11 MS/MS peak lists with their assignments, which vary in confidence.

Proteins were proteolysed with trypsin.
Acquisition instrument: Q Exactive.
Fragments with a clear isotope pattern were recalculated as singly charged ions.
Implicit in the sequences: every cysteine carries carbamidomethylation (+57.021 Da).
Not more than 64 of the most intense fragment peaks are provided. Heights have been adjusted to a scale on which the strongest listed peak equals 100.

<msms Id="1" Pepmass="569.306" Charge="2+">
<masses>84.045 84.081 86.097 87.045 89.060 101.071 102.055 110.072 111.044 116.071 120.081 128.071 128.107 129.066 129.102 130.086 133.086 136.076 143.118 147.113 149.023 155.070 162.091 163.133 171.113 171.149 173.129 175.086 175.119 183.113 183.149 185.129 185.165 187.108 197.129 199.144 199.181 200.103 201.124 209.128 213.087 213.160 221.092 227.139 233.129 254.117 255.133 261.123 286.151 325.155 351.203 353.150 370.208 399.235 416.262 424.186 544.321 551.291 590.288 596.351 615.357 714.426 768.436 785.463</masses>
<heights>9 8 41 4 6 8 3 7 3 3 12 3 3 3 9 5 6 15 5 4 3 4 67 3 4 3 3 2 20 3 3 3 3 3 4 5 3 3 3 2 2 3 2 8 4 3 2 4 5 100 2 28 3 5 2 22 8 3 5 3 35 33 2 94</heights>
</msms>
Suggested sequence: [+26.0157]-YYAVAQIQR
Estimated probability: 0.85
Alternatives: something unlisted - 0.15
Theoretical neutral mass: 1136.5978 Da | Bond coverage: 6 of 8 | Residues whose order the peaks leave open: Y1-Y2, I7-Q8
Fragment matches: 84.05 -> imm Q-NH3, 86.10 -> imm L/I, 101.07 -> imm Q, 136.08 -> imm Y, 143.12 -> internal-AV-CO, 162.09 -> a1, 171.11 -> internal-AV, 175.12 -> y1, 200.10 -> internal-AQ, 286.15 -> y2-NH3, 325.16 -> a2, 353.15 -> b2, 370.21 -> internal-QIQ, 399.24 -> y3-NH3, 416.26 -> y3, 424.19 -> b3, 544.32 -> y4, 615.36 -> y5, 714.43 -> y6, 768.44 -> y7-NH3, 785.46 -> y7

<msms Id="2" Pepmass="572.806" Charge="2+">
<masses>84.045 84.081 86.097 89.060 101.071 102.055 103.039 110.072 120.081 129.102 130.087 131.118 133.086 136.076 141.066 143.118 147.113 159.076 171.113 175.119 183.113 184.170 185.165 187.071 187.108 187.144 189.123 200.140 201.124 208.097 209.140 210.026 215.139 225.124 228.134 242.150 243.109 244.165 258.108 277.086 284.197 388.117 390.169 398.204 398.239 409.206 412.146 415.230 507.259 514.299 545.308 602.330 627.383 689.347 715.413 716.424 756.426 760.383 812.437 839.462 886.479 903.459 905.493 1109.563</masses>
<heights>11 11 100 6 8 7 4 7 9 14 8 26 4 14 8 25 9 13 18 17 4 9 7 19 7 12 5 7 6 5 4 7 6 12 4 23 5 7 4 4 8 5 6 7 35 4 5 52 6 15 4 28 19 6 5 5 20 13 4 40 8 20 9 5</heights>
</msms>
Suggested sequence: LQM[+15.9949]ELVPE[+14.0157]R
Estimated probability: 0.90
Theoretical neutral mass: 1143.5958 Da | Bond coverage: 6 of 8 | Residues whose order the peaks leave open: L1-Q2, P7-E8
Fragment matches: 84.05 -> imm E-H2O, 86.10 -> imm L/I, 101.07 -> imm Q, 102.06 -> imm E, 175.12 -> y1, 225.12 -> b2-NH3, 242.15 -> b2, 390.17 -> internal-M[+15.9949]EL, 398.20 -> y3-NH3, 415.23 -> y3, 507.26 -> y8-H2O^2, 514.30 -> y4, 627.38 -> y5, 756.43 -> y6, 839.46 -> y7-CH4SO, 903.46 -> y7

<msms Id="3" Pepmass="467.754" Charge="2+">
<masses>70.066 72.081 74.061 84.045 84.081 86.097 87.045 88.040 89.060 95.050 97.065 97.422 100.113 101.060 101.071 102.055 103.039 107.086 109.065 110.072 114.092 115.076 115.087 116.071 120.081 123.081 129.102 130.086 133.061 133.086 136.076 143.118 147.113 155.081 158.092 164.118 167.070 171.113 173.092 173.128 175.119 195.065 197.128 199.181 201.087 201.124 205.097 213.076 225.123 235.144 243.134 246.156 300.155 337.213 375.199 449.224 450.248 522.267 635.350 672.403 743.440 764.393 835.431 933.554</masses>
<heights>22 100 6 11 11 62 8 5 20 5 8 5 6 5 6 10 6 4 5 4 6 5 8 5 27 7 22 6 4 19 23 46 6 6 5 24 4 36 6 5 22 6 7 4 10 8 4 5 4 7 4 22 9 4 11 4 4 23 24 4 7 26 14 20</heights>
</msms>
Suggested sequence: unassigned

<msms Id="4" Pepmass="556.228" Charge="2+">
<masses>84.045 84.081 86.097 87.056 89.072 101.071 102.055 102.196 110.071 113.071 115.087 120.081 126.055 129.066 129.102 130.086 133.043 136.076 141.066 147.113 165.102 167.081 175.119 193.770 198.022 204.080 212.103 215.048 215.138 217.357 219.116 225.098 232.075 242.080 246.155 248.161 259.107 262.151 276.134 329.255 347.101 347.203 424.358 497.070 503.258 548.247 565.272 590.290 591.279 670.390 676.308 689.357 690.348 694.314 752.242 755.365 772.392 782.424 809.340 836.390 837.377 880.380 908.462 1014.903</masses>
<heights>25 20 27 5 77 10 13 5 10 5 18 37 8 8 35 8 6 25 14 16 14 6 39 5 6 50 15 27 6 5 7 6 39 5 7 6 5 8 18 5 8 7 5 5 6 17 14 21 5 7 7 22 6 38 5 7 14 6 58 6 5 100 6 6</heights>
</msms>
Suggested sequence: ACADEW[+31.9898]TAR
Estimated probability: 0.90
Theoretical neutral mass: 1110.4400 Da | Bond coverage: 7 of 8 | Residues whose order the peaks leave open: A1-C2
Fragment matches: 84.05 -> imm E-H2O, 102.06 -> imm E, 133.04 -> imm C(cam), 175.12 -> y1, 204.08 -> a2, 232.08 -> b2, 246.16 -> y2, 347.10 -> internal-CAD, 347.20 -> y3, 548.25 -> y4-NH3, 565.27 -> y4, 676.31 -> y5-H2O, 694.31 -> y5, 809.34 -> y6, 880.38 -> y7

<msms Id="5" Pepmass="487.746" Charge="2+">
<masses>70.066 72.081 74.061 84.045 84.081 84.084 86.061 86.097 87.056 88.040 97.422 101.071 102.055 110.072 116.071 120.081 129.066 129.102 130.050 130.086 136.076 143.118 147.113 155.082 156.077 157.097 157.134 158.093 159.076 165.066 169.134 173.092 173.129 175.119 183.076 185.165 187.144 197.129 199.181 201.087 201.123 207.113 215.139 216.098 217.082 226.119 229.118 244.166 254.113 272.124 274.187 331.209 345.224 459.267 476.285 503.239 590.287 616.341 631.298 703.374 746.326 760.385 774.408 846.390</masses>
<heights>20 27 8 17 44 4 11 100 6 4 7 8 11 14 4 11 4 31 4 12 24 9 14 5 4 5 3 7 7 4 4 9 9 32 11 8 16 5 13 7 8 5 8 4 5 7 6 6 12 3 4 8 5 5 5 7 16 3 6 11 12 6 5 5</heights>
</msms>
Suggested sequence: KDDVNEVR
Estimated probability: 0.65
Alternatives: something unlisted - 0.35
Fragment matches: 72.08 -> imm V, 84.05 -> imm E-H2O, 84.08 -> imm K-NH3, 87.06 -> imm N, 88.04 -> imm D, 102.06 -> imm E, 158.09 -> y1-NH3, 175.12 -> y1, 226.12 -> b2-H2O, 274.19 -> y2, 616.34 -> y5, 846.39 -> y7

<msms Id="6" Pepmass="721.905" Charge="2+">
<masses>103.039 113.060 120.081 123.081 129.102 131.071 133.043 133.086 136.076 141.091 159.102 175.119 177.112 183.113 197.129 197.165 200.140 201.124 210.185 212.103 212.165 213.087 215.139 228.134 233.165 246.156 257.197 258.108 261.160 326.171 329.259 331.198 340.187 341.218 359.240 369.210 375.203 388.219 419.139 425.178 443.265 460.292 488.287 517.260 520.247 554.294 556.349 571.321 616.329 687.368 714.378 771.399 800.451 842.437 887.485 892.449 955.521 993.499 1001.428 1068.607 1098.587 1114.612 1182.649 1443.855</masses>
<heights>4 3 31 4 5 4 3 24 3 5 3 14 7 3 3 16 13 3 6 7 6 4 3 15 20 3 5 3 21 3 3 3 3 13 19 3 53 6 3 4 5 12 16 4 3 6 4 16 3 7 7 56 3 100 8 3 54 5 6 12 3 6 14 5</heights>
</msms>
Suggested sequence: unknown

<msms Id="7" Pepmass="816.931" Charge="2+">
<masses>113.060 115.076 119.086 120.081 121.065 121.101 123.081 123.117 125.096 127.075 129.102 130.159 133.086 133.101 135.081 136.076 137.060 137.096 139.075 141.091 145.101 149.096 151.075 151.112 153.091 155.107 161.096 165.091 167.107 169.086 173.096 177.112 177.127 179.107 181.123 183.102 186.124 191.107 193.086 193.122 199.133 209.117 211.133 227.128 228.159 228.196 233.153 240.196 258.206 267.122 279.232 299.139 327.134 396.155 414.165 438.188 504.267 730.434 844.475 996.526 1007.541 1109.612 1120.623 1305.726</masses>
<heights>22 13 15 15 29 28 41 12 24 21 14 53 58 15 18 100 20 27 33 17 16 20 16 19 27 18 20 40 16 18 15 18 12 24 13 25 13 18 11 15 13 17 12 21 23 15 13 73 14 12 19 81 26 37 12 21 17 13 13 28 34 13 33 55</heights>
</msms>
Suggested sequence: YYSVIYNLIDE[+14.0157]VK
Estimated probability: 0.60
Alternatives: YYSVIYNLID[+14.0157]EVK - 0.15; something unlisted - 0.25
The site of the modification is ambiguous.
Fragment matches, assuming the first: 129.10 -> y1-H2O, 136.08 -> imm Y, 299.14 -> a2, 327.13 -> b2, 396.16 -> b3-H2O, 414.17 -> b3, 504.27 -> y4, 730.43 -> y6, 844.48 -> y7, 1007.54 -> y8, 1120.62 -> y9

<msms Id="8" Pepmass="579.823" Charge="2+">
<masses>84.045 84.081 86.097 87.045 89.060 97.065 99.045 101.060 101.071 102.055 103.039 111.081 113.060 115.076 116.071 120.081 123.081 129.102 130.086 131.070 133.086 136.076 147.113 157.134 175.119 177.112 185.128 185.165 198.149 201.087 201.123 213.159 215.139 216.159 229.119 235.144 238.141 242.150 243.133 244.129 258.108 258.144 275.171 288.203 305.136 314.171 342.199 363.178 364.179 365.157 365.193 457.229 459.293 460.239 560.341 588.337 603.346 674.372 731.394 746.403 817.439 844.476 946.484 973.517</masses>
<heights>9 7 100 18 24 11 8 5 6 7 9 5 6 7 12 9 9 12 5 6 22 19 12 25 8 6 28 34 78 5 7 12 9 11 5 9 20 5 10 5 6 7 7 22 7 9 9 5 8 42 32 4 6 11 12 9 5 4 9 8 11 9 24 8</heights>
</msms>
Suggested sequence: VIEAE[+14.0157]SLDLR
Estimated probability: 0.90
Theoretical neutral mass: 1157.6292 Da | Bond coverage: 6 of 9 | Residues whose order the peaks leave open: V1-I2, S6-D8
Fragment matches: 84.05 -> imm E-H2O, 86.10 -> imm L/I, 102.06 -> imm E, 175.12 -> y1, 185.17 -> a2, 213.16 -> b2, 288.20 -> y2, 314.17 -> internal-IEA, 342.20 -> b3, 365.19 -> y6-NH3^2, 457.23 -> internal-IEAE[+14.0157], 603.35 -> y5, 746.40 -> y6, 817.44 -> y7, 946.48 -> y8

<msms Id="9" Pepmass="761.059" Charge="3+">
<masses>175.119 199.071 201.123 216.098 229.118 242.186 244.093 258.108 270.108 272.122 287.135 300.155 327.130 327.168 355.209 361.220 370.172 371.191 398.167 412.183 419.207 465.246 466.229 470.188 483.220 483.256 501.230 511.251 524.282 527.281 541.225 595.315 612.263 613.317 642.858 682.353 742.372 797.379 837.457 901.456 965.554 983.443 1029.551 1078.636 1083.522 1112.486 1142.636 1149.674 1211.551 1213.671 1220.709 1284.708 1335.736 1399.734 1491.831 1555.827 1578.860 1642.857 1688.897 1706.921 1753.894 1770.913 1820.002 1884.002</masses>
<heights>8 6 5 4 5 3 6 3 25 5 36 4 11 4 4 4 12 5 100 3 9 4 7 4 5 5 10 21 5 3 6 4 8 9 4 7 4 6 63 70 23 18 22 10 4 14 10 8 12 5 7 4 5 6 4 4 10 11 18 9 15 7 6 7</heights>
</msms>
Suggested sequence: [+26.0157]-AGDQIQSGVDAAIKPGNTLPM[+15.9949]R
Estimated probability: 0.75
Alternatives: [+26.0157]-AGDQIQSGVDAAIKPGNTLP[+15.9949]MR - 0.05; something unlisted - 0.20
The site of the modification is ambiguous.
Fragment matches, assuming the first: 175.12 -> y1, 216.10 -> internal-QS, 242.19 -> internal-IK, 244.09 -> internal-DQ, 258.11 -> internal-DAA, 270.11 -> b3, 272.12 -> internal-GVD, 355.21 -> y3-CH4SO, 370.17 -> a4, 371.19 -> internal-DAAI, 398.17 -> b4, 419.21 -> y3, 483.26 -> a5, 511.25 -> b5, 642.86 -> y12^2, 682.35 -> b14-NH3^2, 837.46 -> y8-CH4SO, 901.46 -> y8, 965.55 -> y9-CH4SO, 1029.55 -> y9, 1078.64 -> y10-CH4SO, 1142.64 -> y10, 1149.67 -> y11-CH4SO, 1213.67 -> y11, 1220.71 -> y12-CH4SO, 1284.71 -> y12, 1335.74 -> y13-CH4SO, 1399.73 -> y13, 1491.83 -> y15-CH4SO, 1555.83 -> y15, 1578.86 -> y16-CH4SO, 1642.86 -> y16, 1706.92 -> y17-CH4SO, 1753.89 -> y17-NH3, 1770.91 -> y17, 1820.00 -> y18-CH4SO, 1884.00 -> y18

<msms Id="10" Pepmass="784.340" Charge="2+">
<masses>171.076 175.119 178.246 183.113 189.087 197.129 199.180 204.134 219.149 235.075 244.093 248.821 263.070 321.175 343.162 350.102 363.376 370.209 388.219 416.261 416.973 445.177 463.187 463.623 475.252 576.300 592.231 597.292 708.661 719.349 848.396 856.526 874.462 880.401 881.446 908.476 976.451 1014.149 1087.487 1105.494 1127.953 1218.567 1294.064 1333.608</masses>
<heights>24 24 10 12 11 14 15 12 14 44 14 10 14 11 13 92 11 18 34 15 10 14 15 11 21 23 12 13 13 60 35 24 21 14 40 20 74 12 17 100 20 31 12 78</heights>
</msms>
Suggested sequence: SM[+15.9949]DLEQECE[+14.0157]QLR
Estimated probability: 0.90
Theoretical neutral mass: 1566.6654 Da | Bond coverage: 8 of 11 | Residues whose order the peaks leave open: S1-M2, C8-E9, Q10-L11
Fragment matches: 171.08 -> b2-CH4SO, 175.12 -> y1, 235.08 -> b2, 263.07 -> internal-M[+15.9949]D, 350.10 -> b3, 416.26 -> y3, 445.18 -> b4-H2O, 463.19 -> b4, 592.23 -> b5, 719.35 -> y5, 848.40 -> y6, 976.45 -> y7, 1087.49 -> y8-H2O, 1105.49 -> y8, 1218.57 -> y9, 1333.61 -> y10

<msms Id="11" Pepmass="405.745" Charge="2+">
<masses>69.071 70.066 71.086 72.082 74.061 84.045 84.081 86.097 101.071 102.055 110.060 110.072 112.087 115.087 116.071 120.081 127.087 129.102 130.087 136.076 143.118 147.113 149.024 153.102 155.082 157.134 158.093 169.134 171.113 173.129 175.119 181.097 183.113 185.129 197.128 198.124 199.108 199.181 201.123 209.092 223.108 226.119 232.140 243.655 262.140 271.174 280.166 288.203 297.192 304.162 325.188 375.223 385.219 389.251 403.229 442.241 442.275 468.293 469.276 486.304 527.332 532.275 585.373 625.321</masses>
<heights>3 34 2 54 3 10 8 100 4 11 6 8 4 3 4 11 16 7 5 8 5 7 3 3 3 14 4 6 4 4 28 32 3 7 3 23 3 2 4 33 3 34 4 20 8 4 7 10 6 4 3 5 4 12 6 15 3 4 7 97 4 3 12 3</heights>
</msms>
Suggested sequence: [+26.0157]-QAVPTLR
Estimated probability: 0.90
Theoretical neutral mass: 809.4759 Da | Bond coverage: 6 of 6 | Residues whose order the peaks leave open: none
Fragment matches: 70.07 -> imm P, 72.08 -> imm V, 74.06 -> imm T, 84.05 -> imm Q-NH3, 86.10 -> imm L/I, 101.07 -> imm Q, 112.09 -> imm R-NH3, 127.09 -> a1, 143.12 -> internal-AV-CO, 155.08 -> b1, 158.09 -> y1-NH3, 169.13 -> internal-VP-CO, 171.11 -> internal-AV, 175.12 -> y1, 181.10 -> internal-PT-H2O, 197.13 -> internal-VP, 198.12 -> a2, 199.11 -> internal-PT, 209.09 -> b2-NH3, 226.12 -> b2, 243.66 -> y4^2, 271.17 -> y2-NH3, 288.20 -> y2, 297.19 -> a3, 325.19 -> b3, 389.25 -> y3, 468.29 -> y4-H2O, 469.28 -> y4-NH3, 486.30 -> y4, 585.37 -> y5